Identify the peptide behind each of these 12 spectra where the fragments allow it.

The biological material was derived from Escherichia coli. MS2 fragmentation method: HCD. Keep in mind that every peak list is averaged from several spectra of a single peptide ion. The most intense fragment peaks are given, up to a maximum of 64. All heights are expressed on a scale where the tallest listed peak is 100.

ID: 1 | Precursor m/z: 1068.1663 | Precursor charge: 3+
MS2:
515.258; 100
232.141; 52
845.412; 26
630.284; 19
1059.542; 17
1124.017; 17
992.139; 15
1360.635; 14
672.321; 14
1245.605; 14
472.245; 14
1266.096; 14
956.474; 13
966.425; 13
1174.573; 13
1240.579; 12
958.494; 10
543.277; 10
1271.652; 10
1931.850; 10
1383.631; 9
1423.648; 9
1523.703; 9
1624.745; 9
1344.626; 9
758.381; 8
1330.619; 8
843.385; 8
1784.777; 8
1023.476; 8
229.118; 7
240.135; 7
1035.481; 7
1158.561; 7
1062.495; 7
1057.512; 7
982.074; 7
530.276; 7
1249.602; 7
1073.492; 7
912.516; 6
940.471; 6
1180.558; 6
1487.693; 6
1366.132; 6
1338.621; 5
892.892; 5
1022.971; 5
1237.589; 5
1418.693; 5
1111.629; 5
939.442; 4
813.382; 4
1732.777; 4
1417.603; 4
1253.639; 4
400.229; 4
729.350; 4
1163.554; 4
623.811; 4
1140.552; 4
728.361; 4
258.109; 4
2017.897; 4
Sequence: VEKDAEGNITTIFC[Carbamidomethyl]TYDADTLSKDPADGR [0.99]
Molecular formula: C135H212N36O52S
Protein: Glutamine--tRNA ligase (glnS, P00962)
Fragment matches:
b2 229.118
y2 232.141
int(AEG) 258.109
b4 472.245
y5 515.258
y10^2+ 530.276
b5 543.277
y6 630.284
b6 672.321
b7 729.350
y7 758.381
b8 843.385
y8 845.412
y16^2+ 892.892
b9-NH3 939.442
b9 956.474
y9 958.494
y17^2+ 966.425
y27^3+ 992.139
y18^2+ 1022.971
y18^2+ isotope 1023.476
b10 1057.512
y10 1059.542
precursor-NH3^3+ 1062.495
y19^2+ 1073.492
y20^2+ 1124.017
b11-H2O 1140.552
b11 1158.561
y11 1174.573
y21^2+ 1180.558
y22^2+ 1237.589
y12 1245.605
b12-H2O 1253.639
y23^2+ 1266.096
b12 1271.652
y24^2+ 1330.619
b24^2+ 1344.626
y13 1360.635
y25^2+ 1366.132
y26^2+ 1423.648
y27^2+ 1487.693
y14 1523.703
y15 1624.745
y16 1784.777
y17 1931.850

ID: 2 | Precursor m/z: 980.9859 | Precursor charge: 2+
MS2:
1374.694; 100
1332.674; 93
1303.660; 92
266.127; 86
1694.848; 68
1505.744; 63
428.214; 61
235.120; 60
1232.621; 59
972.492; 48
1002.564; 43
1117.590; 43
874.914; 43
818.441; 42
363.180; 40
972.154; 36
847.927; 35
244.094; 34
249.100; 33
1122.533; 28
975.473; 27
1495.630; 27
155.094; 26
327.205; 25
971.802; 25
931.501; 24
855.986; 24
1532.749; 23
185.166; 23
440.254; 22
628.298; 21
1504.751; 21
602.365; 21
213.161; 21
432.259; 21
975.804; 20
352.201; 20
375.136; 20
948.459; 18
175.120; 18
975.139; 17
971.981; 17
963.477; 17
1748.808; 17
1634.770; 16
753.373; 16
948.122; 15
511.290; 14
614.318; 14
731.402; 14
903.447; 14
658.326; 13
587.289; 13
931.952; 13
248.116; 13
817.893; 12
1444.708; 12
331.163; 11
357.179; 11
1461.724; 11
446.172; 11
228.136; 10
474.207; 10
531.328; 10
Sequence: VLNEMAADDALSEAVREK [0.99]
Molecular formula: C81H137N23O31S
Protein: UPF0253 protein YaeP (yaeP, P0A8K5)
Fragment matches:
a2 185.166
b2 213.161
int(LN) 228.136
int(NE) 244.094
b3 327.205
int(LNE) 357.179
int(NEM) 375.136
y3 432.259
int(NEMA) 446.172
y4 531.328
b5 587.289
y5 602.365
b6 658.326
y6 731.402
y14^2+ 753.373
y15^2+ 817.893
y7 818.441
y16^2+ 874.914
precursor-H2O^2+ 971.981
y9 1002.564
y10 1117.590
y11 1232.621
y12 1303.660
y13 1374.694
y14 1505.744
y15 1634.770
y16 1748.808

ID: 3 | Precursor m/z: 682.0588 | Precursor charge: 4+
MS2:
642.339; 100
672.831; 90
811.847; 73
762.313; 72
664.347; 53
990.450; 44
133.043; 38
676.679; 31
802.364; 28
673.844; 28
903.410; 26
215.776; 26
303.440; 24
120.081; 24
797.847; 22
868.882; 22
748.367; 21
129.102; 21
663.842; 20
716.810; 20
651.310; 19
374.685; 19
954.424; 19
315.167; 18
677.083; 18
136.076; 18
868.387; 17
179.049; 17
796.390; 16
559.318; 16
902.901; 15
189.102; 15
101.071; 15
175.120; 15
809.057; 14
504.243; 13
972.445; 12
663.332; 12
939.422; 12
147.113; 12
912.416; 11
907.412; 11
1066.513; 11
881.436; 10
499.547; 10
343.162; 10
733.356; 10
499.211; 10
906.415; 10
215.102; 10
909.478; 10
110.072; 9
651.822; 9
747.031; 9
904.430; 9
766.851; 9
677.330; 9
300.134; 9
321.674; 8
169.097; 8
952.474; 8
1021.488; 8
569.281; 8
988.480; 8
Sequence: VSC[Carbamidomethyl]HTTC[Carbamidomethyl]YRPTC[Carbamidomethyl]VISTC[Carbamidomethyl]PRPLC[Carbamidomethyl] [0.90]
Molecular formula: C111H181N35O35S5
Fragment matches:
imm(H) 110.072
imm(C(cam)) 133.043
imm(Y) 136.076
b2-H2O 169.097
y1 179.049
y5^2+ 321.674
y5 642.339
b12^2+ 762.313
y6 802.364
b13^2+ 811.847
b14^2+ 868.387
b14^2+ isotope 868.882
b15-H2O^2+ 902.901
y7 903.410
y8-H2O 972.445
y8 990.450

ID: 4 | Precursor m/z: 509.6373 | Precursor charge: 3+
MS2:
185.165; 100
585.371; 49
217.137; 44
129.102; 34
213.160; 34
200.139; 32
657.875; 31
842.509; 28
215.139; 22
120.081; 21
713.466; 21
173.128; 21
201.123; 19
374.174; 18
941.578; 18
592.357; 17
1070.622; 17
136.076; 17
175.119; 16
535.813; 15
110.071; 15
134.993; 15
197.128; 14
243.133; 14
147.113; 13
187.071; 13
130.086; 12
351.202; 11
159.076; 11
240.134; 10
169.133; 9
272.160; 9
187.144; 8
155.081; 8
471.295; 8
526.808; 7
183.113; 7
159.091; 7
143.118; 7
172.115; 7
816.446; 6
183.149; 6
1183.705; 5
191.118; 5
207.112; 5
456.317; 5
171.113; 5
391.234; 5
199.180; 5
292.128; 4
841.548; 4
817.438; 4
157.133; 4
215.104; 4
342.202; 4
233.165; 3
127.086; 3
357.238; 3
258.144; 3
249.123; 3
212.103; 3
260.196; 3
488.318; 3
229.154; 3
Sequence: VIMLEVEKPTVIR [0.99]
Molecular formula: C69H123N17O19S
Protein: Uncharacterized protein YqeB (yqeB, Q46808)
Fragment matches:
int(TV-CO) 173.128
y1 175.119
int(TV-H2O) 183.113
a2 185.165
int(TV) 201.123
b2 213.160
int(LE-CO) 215.139
int(EK-H2O) 240.134
int(LE) 243.133
int(EK) 258.144
int(LEV) 342.202
y6^2+ 357.238
int(MLE) 374.174
y8^2+ 471.295
y4 488.318
y9-H2O^2+ 526.808
y9^2+ 535.813
y5 585.371
y10^2+ 592.357
y11^2+ 657.875
y6 713.466
y7 842.509
y8 941.578
y9 1070.622
y10 1183.705

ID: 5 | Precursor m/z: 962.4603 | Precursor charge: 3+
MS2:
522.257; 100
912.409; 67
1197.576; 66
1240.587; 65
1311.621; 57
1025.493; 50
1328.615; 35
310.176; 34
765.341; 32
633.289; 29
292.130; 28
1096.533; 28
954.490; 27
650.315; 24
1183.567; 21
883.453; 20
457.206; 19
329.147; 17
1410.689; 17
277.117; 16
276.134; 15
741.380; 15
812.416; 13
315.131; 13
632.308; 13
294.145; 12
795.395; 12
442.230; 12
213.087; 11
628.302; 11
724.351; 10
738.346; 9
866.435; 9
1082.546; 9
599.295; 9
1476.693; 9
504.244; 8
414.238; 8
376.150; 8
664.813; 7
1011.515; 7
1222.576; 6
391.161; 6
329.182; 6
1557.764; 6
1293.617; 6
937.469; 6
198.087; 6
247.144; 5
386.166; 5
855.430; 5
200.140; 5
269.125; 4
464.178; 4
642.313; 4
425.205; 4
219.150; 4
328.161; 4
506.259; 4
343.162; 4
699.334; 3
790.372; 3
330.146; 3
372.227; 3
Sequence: VN[Deamidated]NIGEIAAAGADMFVAGSAIFDQPDYK [0.65]; alternatively VNN[Deamidated]IGEIAAAGADMFVAGSAIFDQPDYK [0.35]
Protein: Ribulose-phosphate 3-epimerase (rpe, P0AG07)
Fragment matches under the best match:
int(PD) 213.087
int(FV-CO) 219.150
int(FV) 247.144
y2 310.176
int(AGAD) 315.131
b3 329.147
int(GSAI) 329.182
b3 isotope 330.146
int(N[Deamidated]NI) 343.162
int(PDY) 376.150
int(FDQ) 391.161
a4 414.238
y3 425.205
b4 442.230
y4-H2O 504.244
y4 522.257
y5-H2O 632.308
y5-NH3 633.289
y5 650.315
b7-NH3 724.351
b7 741.380
y6 765.341
b8-NH3 795.395
b8 812.416
b9 883.453
y7 912.409
b10-NH3 937.469
b10 954.490
b11 1011.515
y8 1025.493
b12 1082.546
y9 1096.533
y10 1183.567
b13 1197.576
y24^2+ 1222.576
y11 1240.587
y12-H2O 1293.617
y12 1311.621
b14 1328.615
y13 1410.689
y14 1557.764

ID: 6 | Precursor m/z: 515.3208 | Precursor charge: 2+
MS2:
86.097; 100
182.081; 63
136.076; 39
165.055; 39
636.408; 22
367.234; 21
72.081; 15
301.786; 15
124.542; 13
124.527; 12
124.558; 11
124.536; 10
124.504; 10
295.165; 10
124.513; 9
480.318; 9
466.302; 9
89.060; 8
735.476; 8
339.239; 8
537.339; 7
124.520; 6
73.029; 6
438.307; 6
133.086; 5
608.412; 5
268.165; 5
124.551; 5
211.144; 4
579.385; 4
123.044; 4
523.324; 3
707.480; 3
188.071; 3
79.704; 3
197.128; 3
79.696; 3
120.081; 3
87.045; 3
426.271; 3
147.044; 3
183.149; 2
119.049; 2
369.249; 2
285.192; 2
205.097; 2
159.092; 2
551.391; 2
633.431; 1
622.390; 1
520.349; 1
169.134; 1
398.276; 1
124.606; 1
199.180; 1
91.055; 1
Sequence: VPLGVIGVIY [0.99]
Molecular formula: C51H84N10O12
Protein: Gamma-glutamyl phosphate reductase (proA, P07004)
Fragment matches:
imm(V) 72.081
imm(L/I) 86.097
imm(Y) 136.076
a2 169.134
y1 182.081
int(PL-CO) 183.149
b2 197.128
int(PL) 211.144
int(PLG) 268.165
y2 295.165
a4 339.239
b4 367.234
int(VIGV) 369.249
a5 438.307
b5 466.302
int(PLGVI) 480.318
int(PLGVIG) 537.339
a6 551.391
b6 579.385
a7 608.412
b7 636.408
a8 707.480
b8 735.476

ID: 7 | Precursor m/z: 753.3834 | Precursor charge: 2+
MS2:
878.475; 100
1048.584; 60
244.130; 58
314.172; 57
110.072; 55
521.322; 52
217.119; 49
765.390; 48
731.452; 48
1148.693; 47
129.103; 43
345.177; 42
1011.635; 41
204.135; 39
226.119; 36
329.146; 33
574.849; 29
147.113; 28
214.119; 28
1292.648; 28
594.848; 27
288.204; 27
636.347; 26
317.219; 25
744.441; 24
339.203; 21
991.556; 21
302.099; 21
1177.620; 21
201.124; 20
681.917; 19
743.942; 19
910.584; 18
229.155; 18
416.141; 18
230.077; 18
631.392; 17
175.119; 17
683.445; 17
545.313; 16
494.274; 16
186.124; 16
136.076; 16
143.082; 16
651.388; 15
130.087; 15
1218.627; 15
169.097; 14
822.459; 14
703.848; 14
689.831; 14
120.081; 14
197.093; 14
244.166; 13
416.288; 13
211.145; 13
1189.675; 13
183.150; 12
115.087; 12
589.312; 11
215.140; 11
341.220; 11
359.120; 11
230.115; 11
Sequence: VNDEGIIEDARFK [0.99]
Molecular formula: C65H104N18O23
Protein: Iron-sulfur cluster assembly scaffold protein IscU (iscU, P0ACD4)
Fragment matches:
imm(F) 120.081
y1-H2O 129.103
y1-NH3 130.087
y1 147.113
a2 186.124
b2-NH3 197.093
b2 214.119
int(DEG) 302.099
b3 329.146
int(NDE) 359.120
int(NDEG) 416.141
y4 521.322
y10^2+ 589.312
y5 636.347
y12^2+ 703.848
y6 765.390
y7 878.475
y8 991.556
y9 1048.584
y10 1177.620
y11 1292.648

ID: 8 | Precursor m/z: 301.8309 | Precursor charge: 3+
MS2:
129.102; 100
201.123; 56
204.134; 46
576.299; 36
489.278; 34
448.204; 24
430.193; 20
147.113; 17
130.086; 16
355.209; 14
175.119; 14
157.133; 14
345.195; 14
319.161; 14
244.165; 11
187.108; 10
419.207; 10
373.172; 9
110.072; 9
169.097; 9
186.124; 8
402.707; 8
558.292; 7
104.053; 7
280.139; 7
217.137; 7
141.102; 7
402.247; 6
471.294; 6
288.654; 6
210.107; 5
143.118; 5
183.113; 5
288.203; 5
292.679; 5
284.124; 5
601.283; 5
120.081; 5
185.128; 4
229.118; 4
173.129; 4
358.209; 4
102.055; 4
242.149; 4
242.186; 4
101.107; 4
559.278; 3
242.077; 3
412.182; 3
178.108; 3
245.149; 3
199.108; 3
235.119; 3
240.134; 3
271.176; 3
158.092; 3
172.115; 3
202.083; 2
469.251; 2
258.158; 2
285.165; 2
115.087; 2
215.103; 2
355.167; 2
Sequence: VDLKEDGK [0.99]
Molecular formula: C38H66N10O15
Protein: Dye-decolorizing peroxidase YfeX (yfeX, P76536)
Fragment matches:
imm(K) 101.107
imm(E) 102.055
y1-H2O 129.102
y1-NH3 130.086
y1 147.113
y2-H2O 186.124
a2 187.108
y2 204.134
b2 215.103
y5-NH3^2+ 280.139
y5^2+ 288.654
y3 319.161
y6^2+ 345.195
int(KED-H2O) 355.167
int(KED) 373.172
y7^2+ 402.707
y4-H2O 430.193
y4 448.204
y5-H2O 558.292
y5-NH3 559.278
y5 576.299

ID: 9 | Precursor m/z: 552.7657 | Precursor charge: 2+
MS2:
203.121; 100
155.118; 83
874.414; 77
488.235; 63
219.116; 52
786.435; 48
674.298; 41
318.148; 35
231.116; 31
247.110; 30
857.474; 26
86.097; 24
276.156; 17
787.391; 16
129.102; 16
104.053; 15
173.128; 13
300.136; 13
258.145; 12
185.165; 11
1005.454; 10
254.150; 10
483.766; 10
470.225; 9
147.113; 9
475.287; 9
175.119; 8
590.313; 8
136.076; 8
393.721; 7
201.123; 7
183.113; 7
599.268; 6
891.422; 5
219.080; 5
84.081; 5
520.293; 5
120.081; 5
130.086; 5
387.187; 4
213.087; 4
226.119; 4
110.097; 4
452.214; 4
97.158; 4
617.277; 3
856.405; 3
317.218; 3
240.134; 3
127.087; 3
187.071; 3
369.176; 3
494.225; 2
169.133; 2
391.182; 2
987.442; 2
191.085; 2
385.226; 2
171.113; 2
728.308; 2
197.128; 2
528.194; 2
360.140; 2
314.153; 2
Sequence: VMSLGEPDEK [0.99]
Molecular formula: C46H77N11O18S
Protein: Putative oxidoreductase YgfK (ygfK, Q46811)
Fragment matches:
imm(K-NH3) 84.081
imm(L/I) 86.097
imm(M) 104.053
y1-H2O 129.102
y1-NH3 130.086
y1 147.113
int(LG) 171.113
int(SL-CO) 173.128
int(SL-H2O) 183.113
int(GE) 187.071
int(MS-CO) 191.085
int(SL) 201.123
a2 203.121
int(PD) 213.087
int(MS) 219.080
b2 231.116
y2-H2O 258.145
y2 276.156
b3-H2O 300.136
b3 318.148
int(SLGE) 387.187
y3 391.182
y4-H2O 470.225
y9-H2O^2+ 494.225
y6 674.298
y8-H2O 856.405
y8 874.414
y9-H2O 987.442
y9 1005.454

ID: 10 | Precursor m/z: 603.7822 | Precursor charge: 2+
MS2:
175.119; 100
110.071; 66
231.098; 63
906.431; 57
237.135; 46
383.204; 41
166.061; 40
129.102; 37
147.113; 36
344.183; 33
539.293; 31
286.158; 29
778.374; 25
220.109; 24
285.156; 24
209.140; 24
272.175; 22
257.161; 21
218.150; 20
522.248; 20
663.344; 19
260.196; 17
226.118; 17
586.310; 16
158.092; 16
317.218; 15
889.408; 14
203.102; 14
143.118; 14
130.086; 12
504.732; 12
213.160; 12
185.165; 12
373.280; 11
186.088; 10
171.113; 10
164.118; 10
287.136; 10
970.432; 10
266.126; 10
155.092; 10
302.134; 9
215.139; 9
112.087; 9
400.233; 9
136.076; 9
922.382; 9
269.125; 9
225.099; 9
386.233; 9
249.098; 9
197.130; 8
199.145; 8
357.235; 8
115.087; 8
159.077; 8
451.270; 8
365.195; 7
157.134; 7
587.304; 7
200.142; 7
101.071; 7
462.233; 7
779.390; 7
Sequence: VHQDM[Oxidation]ELYR [0.99]
Molecular formula: C51H79N15O17S
Protein: Quercetin 2,3-dioxygenase (yhhW, P46852)
Fragment matches:
imm(Q) 101.071
imm(H) 110.071
imm(R-NH3) 112.087
imm(Y) 136.076
y1-NH3 158.092
y1 175.119
a2 209.140
b2 237.135
b3 365.195
y3 451.270
y5-CH4SO 663.344
y6-CH4SO 778.374
y6-CH4SO isotope 779.390
y7-CH4SO 906.431
y7 970.432

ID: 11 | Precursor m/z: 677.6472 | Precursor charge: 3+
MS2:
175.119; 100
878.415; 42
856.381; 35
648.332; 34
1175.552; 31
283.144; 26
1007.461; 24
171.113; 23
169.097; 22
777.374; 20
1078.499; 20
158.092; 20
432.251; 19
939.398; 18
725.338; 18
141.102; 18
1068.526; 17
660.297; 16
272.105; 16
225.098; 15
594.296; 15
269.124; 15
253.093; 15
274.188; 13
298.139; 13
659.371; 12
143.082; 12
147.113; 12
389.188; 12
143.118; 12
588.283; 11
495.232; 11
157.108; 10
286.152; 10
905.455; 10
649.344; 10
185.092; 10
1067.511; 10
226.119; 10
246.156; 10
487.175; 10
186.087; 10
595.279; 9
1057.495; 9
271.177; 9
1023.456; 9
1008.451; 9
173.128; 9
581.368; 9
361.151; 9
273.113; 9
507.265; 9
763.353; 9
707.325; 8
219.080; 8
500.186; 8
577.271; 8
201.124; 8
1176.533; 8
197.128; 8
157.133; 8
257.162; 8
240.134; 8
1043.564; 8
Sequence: VAAQHSMMPAETESEKER [0.99]
Molecular formula: C82H135N25O31S2
Protein: HTH-type transcriptional regulator AdiY (adiY, P33234)
Fragment matches:
int(PA-CO) 141.102
int(AA) 143.082
a2 143.118
y1-H2O 157.108
y1-NH3 158.092
int(PA) 169.097
b2 171.113
y1 175.119
int(SM) 219.080
int(HS) 225.098
y2-H2O 286.152
int(PAE) 298.139
y6^2+ 389.188
y3 432.251
int(HSMM) 487.175
y8-H2O^2+ 495.232
b5 507.265
y10^2+ 588.283
b6 594.296
y5 648.332
y5 isotope 649.344
b7-H2O 707.325
b7 725.338
y6 777.374
b8 856.381
y7 878.415
y8 1007.461
y8 isotope 1008.451
y9 1078.499
y10 1175.552

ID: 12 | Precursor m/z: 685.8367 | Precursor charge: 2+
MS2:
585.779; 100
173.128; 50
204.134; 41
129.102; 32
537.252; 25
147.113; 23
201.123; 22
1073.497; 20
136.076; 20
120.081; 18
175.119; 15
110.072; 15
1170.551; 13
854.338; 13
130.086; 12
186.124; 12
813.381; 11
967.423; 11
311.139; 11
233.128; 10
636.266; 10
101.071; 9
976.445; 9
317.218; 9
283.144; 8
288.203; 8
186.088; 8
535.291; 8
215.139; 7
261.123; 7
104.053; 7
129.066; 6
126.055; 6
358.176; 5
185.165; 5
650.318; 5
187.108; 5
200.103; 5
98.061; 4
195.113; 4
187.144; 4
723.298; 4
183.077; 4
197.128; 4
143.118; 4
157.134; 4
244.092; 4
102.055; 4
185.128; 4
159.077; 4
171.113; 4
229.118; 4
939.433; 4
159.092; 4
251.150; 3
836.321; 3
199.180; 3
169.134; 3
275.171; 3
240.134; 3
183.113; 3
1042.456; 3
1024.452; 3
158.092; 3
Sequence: TVPPYYDSMIGK [0.99]
Molecular formula: C63H95N13O19S
Protein: Biotin carboxylase (accC, P24182)
Fragment matches:
imm(M) 104.053
y1-H2O 129.102
y1-NH3 130.086
imm(Y) 136.076
int(IG-CO) 143.118
y1 147.113
int(VP-CO) 169.134
int(IG) 171.113
a2 173.128
b2-H2O 183.113
y2-H2O 186.124
y2-NH3 187.108
int(PP) 195.113
int(VP) 197.128
b2 201.123
y2 204.134
int(PY-CO) 233.128
int(PY) 261.123
y3 317.218
int(PPY) 358.176
y5 535.291
y9^2+ 537.252
y10^2+ 585.779
int(PPYYD) 636.266
y6 650.318
int(PPYYDS) 723.298
y7 813.381
y8 976.445
y9 1073.497
y10 1170.551